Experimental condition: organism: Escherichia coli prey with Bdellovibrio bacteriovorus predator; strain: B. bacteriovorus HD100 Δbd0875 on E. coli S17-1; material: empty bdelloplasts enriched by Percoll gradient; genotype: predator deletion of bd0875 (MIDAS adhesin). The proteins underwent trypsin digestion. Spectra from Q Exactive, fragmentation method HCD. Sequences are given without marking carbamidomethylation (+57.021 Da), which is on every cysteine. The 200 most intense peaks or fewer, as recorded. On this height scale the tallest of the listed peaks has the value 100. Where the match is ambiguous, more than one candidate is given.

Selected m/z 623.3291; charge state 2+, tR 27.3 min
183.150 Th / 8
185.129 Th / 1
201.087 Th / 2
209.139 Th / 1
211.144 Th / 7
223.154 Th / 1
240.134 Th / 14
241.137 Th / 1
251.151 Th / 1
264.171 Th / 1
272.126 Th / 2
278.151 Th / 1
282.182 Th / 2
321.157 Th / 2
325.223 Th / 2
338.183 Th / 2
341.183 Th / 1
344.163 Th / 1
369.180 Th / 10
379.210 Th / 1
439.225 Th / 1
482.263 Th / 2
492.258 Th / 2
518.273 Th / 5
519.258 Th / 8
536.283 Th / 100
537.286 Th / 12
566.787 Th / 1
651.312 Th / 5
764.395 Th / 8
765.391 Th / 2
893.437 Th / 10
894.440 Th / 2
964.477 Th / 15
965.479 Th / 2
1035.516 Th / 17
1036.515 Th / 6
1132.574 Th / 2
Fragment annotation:
- 183.150: a2
- 201.087: int AE
- 211.144: b2
- 240.134: int PAA
- 241.137: int PAA+i
- 264.171: b3-H2O
- 272.126: int AAE
- 282.182: b3
- 321.157: y2-NH3
- 338.183: y2
- 369.180: int PAAE
- 482.263: b5
- 518.273: y4-H2O
- 519.258: y4-NH3
- 536.283: y4
- 537.286: y4+i
- 566.787: y10(2+)
- 651.312: y5
- 764.395: y6
- 765.391: y6+i
- 893.437: y7
- 894.440: y7+i
- 964.477: y8
- 965.479: y8+i
- 1035.516: y9
- 1036.515: y9+i
- 1132.574: y10
Best match: LPAAEIDPTYR
Confidence: high
PTMs: none
Elemental formula: C56H88N14O18
Precursor error: +2.8 ppm
Matched intensity: 95%
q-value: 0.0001
Neutral mass: 1244.644 Da